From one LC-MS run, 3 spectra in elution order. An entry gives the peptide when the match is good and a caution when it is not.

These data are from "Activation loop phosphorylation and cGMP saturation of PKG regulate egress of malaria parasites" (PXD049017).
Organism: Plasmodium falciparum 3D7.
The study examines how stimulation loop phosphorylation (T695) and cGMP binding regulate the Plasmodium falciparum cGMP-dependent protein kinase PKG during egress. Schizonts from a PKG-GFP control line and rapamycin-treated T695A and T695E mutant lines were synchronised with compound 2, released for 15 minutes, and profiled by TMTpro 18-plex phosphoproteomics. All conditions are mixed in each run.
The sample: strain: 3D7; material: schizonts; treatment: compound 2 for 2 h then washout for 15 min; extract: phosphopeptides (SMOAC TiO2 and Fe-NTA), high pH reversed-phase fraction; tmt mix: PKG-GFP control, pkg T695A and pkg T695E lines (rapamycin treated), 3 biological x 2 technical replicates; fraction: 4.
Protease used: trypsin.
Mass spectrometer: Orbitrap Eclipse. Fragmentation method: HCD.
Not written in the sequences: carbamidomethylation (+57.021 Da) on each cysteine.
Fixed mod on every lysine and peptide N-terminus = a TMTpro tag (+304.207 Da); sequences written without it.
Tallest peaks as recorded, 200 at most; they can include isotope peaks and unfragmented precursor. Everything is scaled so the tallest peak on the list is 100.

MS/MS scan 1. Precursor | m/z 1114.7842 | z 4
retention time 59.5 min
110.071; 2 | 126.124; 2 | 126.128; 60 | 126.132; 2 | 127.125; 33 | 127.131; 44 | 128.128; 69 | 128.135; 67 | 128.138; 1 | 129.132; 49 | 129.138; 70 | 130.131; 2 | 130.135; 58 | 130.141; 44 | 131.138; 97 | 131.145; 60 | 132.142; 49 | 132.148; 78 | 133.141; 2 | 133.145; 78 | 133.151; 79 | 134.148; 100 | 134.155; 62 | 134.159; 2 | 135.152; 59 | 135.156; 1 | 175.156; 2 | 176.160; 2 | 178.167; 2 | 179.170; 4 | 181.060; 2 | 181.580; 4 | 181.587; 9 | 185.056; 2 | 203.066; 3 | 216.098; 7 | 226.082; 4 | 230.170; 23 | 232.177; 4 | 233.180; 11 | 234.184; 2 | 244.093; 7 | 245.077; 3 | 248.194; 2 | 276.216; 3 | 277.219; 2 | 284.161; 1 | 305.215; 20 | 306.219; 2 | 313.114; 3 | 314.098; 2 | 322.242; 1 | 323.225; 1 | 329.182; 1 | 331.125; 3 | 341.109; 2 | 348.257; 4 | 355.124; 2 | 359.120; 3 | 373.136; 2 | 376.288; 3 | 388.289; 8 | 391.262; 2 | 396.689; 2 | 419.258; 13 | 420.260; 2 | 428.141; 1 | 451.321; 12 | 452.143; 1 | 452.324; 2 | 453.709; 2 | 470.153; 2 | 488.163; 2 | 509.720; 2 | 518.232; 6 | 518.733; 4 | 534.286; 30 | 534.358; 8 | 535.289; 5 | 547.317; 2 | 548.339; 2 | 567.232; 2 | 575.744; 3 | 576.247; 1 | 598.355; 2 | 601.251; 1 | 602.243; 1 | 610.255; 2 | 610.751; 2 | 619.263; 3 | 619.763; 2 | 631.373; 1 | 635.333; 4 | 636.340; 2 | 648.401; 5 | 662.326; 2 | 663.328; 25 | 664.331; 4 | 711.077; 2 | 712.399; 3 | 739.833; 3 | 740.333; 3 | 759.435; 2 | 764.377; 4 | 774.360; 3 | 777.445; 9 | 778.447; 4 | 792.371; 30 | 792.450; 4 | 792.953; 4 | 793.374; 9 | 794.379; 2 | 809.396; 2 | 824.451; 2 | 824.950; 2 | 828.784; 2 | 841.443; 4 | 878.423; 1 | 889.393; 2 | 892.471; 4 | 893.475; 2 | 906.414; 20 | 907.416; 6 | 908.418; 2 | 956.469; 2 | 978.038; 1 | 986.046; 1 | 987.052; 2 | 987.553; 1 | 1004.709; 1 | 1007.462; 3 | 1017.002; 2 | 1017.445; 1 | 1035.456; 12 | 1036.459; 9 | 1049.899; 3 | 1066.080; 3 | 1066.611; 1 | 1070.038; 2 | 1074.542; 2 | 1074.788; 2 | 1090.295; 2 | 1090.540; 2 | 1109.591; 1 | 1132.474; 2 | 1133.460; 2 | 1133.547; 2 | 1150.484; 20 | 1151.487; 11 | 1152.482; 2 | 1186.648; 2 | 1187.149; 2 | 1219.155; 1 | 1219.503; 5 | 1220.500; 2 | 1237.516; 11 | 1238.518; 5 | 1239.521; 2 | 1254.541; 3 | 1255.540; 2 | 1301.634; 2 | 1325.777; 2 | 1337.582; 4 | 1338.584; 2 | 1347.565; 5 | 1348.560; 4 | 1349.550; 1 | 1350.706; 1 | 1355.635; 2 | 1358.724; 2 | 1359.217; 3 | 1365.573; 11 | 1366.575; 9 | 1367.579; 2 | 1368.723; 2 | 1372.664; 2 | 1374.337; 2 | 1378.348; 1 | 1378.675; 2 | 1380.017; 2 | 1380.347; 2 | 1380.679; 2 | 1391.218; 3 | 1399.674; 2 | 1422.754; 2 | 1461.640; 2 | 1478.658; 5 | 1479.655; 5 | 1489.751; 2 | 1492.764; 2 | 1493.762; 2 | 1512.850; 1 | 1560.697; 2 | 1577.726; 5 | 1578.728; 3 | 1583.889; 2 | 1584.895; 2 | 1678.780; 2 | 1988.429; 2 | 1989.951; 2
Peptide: NDEENEDSQLVTNEGS[+79.9663]DKDASTKDENM[+15.9949]K selected as M+1
How sure: fairly confident
Lower-ranked matches: NDEENEDSQLVT[+79.9663]NEGSDKDASTKDENM[+15.9949]K selected as M+1, doubtful
Elemental formula: C154[13C]28H297N40[15N]8O75PS | Matched intensity: 88% | Bond coverage: 18 of 27 | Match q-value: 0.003 | Organism: Plasmodium falciparum | Observed mass: 4455.108 Da (M+1 peak)
Assigned peaks under the best match: 126.124 -> tag reporter | 126.128 -> tag reporter | 126.132 -> tag reporter | 127.125 -> tag reporter | 127.131 -> tag reporter | 128.128 -> tag reporter | 128.135 -> tag reporter | 128.138 -> tag reporter | 129.132 -> tag reporter | 129.138 -> tag reporter | 130.131 -> tag reporter | 130.135 -> tag reporter | 130.141 -> tag reporter | 131.138 -> tag reporter | 131.145 -> tag reporter | 132.142 -> tag reporter | 132.148 -> tag reporter | 133.141 -> tag reporter | 133.145 -> tag reporter | 133.151 -> tag reporter | 134.148 -> tag reporter | 134.155 -> tag reporter | 134.159 -> tag reporter | 135.152 -> tag reporter | 135.156 -> tag reporter | 185.056 -> int. DS-H2O | 203.066 -> int. DS | 216.098 -> int. SQ | 226.082 -> int. EN-H2O | 244.093 -> int. EN | 245.077 -> int. DE | 305.215 -> tag ion | 306.219 -> tag ion isotope | 313.114 -> int. DSQ-H2O | 329.182 -> int. SQL | 331.125 -> int. DSQ | 341.109 -> int. NED-H2O | 355.124 -> int. EEN-H2O | 359.120 -> int. NED | 373.136 -> int. EEN | 391.262 -> a1 | 419.258 -> b1 | 420.260 -> b1 isotope | 451.321 -> y1 | 452.324 -> y1 isotope | 488.163 -> int. DEEN | 534.286 -> b2 | 534.358 -> y2-CH4SO | 535.289 -> b2 isotope | 548.339 -> int. DK | 598.355 -> y2 | 635.333 -> a3 | 636.340 -> a3 isotope | 648.401 -> y3-CH4SO | 663.328 -> b3 | 664.331 -> b3 isotope | 712.399 -> y3 | 764.377 -> a4 | 774.360 -> b4-H2O | 777.445 -> y4-CH4SO | 778.447 -> y4-CH4SO isotope | 792.371 -> b4 | 792.450 -> y9-CH4SO^2 | 792.953 -> y9-CH4SO^2 isotope | 793.374 -> b4 isotope | 794.379 -> b4 2nd isotope | 824.451 -> y9^2 | 824.950 -> y9^2 isotope | 841.443 -> y4 | 878.423 -> a5 | 889.393 -> b5-NH3 | 892.471 -> y5-CH4SO | 893.475 -> y5-CH4SO isotope | 906.414 -> b5 | 907.416 -> b5 isotope | 908.418 -> b5 2nd isotope | 956.469 -> y5 | 1007.462 -> a6 | 1017.445 -> b6-H2O | 1035.456 -> b6 | 1036.459 -> b6 isotope | 1132.474 -> b7-H2O | 1133.460 -> b7-NH3 | 1150.484 -> b7 | 1151.487 -> b7 isotope | 1152.482 -> b7 2nd isotope | 1219.503 -> b8-H2O | 1220.500 -> b8-H2O isotope | 1237.516 -> b8 | 1238.518 -> b8 isotope | 1239.521 -> b8 2nd isotope | 1337.582 -> a9 | 1338.584 -> a9 isotope | 1347.565 -> b9-H2O | 1348.560 -> b9-H2O isotope | 1355.635 -> b19-H3PO4^2 | 1365.573 -> b9 | 1366.575 -> b9 isotope | 1367.579 -> b9 2nd isotope | 1461.640 -> b10-NH3 | 1478.658 -> b10 | 1479.655 -> b10 isotope | 1512.850 -> y8-CH4SO | 1560.697 -> b11-NH3 | 1577.726 -> b11 | 1578.728 -> b11 isotope | 1583.889 -> y9-CH4SO | 1584.895 -> y9-CH4SO isotope | 1678.780 -> b12

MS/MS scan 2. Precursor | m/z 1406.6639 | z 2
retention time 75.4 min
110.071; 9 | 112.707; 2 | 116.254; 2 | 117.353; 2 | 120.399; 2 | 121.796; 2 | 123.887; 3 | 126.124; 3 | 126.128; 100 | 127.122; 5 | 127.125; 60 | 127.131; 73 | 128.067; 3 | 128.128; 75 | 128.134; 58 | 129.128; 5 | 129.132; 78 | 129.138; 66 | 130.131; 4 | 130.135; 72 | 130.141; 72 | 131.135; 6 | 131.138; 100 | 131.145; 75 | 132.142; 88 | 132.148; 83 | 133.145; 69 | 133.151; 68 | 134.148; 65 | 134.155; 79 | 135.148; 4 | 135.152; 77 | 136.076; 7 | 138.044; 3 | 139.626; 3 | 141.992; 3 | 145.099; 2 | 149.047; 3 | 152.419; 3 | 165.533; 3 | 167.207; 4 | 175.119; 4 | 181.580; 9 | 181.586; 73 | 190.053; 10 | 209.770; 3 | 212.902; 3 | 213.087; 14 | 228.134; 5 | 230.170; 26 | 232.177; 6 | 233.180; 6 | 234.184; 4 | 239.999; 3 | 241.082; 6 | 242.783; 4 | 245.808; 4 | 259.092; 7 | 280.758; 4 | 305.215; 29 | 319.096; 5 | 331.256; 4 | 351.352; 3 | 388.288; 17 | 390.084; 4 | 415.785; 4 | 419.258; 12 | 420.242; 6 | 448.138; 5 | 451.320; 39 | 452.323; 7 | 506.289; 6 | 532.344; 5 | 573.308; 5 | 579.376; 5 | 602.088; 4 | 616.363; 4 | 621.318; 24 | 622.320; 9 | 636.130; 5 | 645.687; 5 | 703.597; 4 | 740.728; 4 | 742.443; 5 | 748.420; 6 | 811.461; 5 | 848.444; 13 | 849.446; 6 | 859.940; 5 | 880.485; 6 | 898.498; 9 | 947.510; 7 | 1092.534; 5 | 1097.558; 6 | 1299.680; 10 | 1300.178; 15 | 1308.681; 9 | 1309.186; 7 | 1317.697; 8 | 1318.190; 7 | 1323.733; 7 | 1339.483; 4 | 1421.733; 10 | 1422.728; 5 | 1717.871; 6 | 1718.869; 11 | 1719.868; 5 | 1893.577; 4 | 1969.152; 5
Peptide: NSDINVTTRDLS[+79.9663]DSS[+79.9663]YQK selected as M+1
How sure: doubtful
Lower-ranked matches: NSDINVT[+79.9663]TRDLSDSS[+79.9663]YQK selected as M+1, doubtful; NSDINVTT[+79.9663]RDLSDSS[+79.9663]YQK selected as M+1, doubtful
Observed mass: 2811.313 Da (M+1 peak)
Assigned peaks under the best match: 126.124 -> tag reporter | 126.128 -> tag reporter | 127.122 -> tag reporter | 127.125 -> tag reporter | 127.131 -> tag reporter | 128.128 -> tag reporter | 128.134 -> tag reporter | 129.128 -> tag reporter | 129.132 -> tag reporter | 129.138 -> tag reporter | 130.131 -> tag reporter | 130.135 -> tag reporter | 130.141 -> tag reporter | 131.135 -> tag reporter | 131.138 -> tag reporter | 131.145 -> tag reporter | 132.142 -> tag reporter | 132.148 -> tag reporter | 133.145 -> tag reporter | 133.151 -> tag reporter | 134.148 -> tag reporter | 134.155 -> tag reporter | 135.148 -> tag reporter | 135.152 -> tag reporter | 136.076 -> Y immonium | 305.215 -> tag ion | 419.258 -> b1 | 451.320 -> y1 | 452.323 -> y1 isotope | 506.289 -> b2 | 579.376 -> y2 | 621.318 -> b3 | 622.320 -> b3 isotope | 742.443 -> y3 | 811.461 -> y4-H3PO4 | 848.444 -> b5 | 849.446 -> b5 isotope | 898.498 -> y5-H3PO4 | 947.510 -> b6 | 1717.871 -> b13-H3PO4 | 1718.869 -> b13-H3PO4 isotope | 1719.868 -> b13-H3PO4 2nd isotope

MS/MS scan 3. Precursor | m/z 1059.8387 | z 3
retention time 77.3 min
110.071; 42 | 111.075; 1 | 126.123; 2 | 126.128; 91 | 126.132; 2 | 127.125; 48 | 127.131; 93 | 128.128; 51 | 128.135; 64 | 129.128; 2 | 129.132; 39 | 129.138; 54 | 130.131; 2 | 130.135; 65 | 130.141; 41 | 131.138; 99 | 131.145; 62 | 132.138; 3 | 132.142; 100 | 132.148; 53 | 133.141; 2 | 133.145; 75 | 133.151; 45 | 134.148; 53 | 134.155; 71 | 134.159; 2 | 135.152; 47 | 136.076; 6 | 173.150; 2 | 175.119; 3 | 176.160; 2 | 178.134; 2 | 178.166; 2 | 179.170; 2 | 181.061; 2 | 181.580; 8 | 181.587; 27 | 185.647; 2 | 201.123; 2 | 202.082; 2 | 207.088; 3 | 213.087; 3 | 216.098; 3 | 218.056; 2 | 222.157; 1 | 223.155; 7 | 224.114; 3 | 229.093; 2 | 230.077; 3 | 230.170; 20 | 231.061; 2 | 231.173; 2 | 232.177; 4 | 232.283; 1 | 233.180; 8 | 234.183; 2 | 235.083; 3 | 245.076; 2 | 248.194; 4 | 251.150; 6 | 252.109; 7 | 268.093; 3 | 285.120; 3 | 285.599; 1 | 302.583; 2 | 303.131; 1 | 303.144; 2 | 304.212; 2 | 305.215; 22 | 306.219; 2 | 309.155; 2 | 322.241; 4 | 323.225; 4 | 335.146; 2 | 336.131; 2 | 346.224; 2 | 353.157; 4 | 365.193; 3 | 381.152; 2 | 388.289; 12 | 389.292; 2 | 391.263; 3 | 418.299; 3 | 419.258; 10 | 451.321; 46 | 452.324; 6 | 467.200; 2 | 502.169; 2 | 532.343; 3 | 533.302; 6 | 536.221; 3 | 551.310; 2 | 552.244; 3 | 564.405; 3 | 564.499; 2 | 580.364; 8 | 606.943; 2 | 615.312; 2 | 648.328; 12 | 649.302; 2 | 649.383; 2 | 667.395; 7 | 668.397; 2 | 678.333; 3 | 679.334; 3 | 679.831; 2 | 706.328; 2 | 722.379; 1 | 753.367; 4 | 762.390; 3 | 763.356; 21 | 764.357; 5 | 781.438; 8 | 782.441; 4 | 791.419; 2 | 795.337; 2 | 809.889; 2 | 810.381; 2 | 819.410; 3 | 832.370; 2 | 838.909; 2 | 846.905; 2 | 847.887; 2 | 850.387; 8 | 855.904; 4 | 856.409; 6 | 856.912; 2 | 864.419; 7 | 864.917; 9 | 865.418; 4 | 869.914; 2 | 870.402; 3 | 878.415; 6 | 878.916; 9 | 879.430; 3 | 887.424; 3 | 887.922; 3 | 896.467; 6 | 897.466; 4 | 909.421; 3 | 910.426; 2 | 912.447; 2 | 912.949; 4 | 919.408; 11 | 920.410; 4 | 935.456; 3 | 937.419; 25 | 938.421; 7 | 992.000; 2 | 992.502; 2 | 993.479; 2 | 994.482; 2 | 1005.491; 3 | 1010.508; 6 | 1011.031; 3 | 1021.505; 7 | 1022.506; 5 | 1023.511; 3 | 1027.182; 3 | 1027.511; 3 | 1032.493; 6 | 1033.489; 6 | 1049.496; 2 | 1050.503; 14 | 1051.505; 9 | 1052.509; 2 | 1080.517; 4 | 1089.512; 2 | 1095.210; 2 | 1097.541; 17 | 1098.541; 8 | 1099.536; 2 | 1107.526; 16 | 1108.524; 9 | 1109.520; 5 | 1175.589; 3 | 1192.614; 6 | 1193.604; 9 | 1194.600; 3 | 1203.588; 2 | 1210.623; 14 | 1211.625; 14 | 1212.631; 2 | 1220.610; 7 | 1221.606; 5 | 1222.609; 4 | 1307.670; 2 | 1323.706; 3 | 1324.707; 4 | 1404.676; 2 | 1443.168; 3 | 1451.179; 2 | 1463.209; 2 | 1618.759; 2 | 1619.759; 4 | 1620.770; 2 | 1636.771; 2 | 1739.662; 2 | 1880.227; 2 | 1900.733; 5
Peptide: NNDDSSIGLS[+79.9663]NTNHILSNDNSEK selected as M+1
How sure: fairly confident
Lower-ranked matches: NNDDSSIGLSNT[+79.9663]NHILSNDNSEK selected as M+1, doubtful; NNDDSSIGLSN[+0.9840]T[+79.9663]NHILSNDNSEK, doubtful
Elemental formula: C114[13C]14H209N34[15N]4O53P | Matched intensity: 84% | Bond coverage: 18 of 22 | Organism: Plasmodium falciparum | Observed mass: 3176.494 Da (M+1 peak)
Assigned peaks under the best match: 110.071 -> H immonium | 111.075 -> H immonium isotope | 126.123 -> tag reporter | 126.128 -> tag reporter | 126.132 -> tag reporter | 127.125 -> tag reporter | 127.131 -> tag reporter | 128.128 -> tag reporter | 128.135 -> tag reporter | 129.128 -> tag reporter | 129.132 -> tag reporter | 129.138 -> tag reporter | 130.131 -> tag reporter | 130.135 -> tag reporter | 130.141 -> tag reporter | 131.138 -> tag reporter | 131.145 -> tag reporter | 132.138 -> tag reporter | 132.142 -> tag reporter | 132.148 -> tag reporter | 133.141 -> tag reporter | 133.145 -> tag reporter | 133.151 -> tag reporter | 134.148 -> tag reporter | 134.155 -> tag reporter | 134.159 -> tag reporter | 135.152 -> tag reporter | 201.123 -> int. SI | 202.082 -> int. SN | 216.098 -> int. NT | 223.155 -> int. HI-CO | 224.114 -> int. NH-CO | 230.077 -> int. ND | 231.061 -> int. DD | 251.150 -> int. HI | 252.109 -> int. NH | 305.215 -> tag ion | 306.219 -> tag ion isotope | 335.146 -> int. TNH-H2O | 353.157 -> int. TNH | 365.193 -> int. NHI | 391.263 -> a1 | 419.258 -> b1 | 451.321 -> y1 | 452.324 -> y1 isotope | 467.200 -> int. NTNH | 533.302 -> b2 | 580.364 -> y2 | 648.328 -> b3 | 649.383 -> y3-H2O | 667.395 -> y3 | 668.397 -> y3 isotope | 722.379 -> y10-NH3^2 | 763.356 -> b4 | 764.357 -> b4 isotope | 781.438 -> y4 | 782.441 -> y4 isotope | 832.370 -> b5-H2O | 850.387 -> b5 | 878.415 -> b14-H3PO4^2 | 878.916 -> b14-H3PO4^2 isotope | 896.467 -> y5 | 897.466 -> y5 isotope | 909.421 -> a6 | 910.426 -> a6 isotope | 919.408 -> b6-H2O | 920.410 -> b6-H2O isotope | 937.419 -> b6 | 938.421 -> b6 isotope | 993.479 -> y6-NH3 | 994.482 -> y6-NH3 isotope | 1010.508 -> y6 | 1022.506 -> a7 | 1023.511 -> a7 isotope | 1032.493 -> b7-H2O | 1033.489 -> b7-H2O isotope | 1050.503 -> b7 | 1051.505 -> b7 isotope | 1052.509 -> b7 2nd isotope | 1080.517 -> y7-NH3 | 1089.512 -> b8-H2O | 1097.541 -> y7 | 1098.541 -> y7 isotope | 1099.536 -> y7 2nd isotope | 1107.526 -> b8 | 1108.524 -> b8 isotope | 1109.520 -> b8 2nd isotope | 1192.614 -> y8-H2O | 1193.604 -> y8-NH3 | 1194.600 -> y8-NH3 isotope | 1203.588 -> b9-NH3 | 1210.623 -> y8 | 1211.625 -> y8 isotope | 1212.631 -> y8 2nd isotope | 1220.610 -> b9 | 1221.606 -> b9 isotope | 1222.609 -> b9 2nd isotope | 1323.706 -> y9 | 1324.707 -> y9 isotope | 1618.759 -> b13-H3PO4 | 1619.759 -> b13-H3PO4 isotope | 1620.770 -> b13-H3PO4 2nd isotope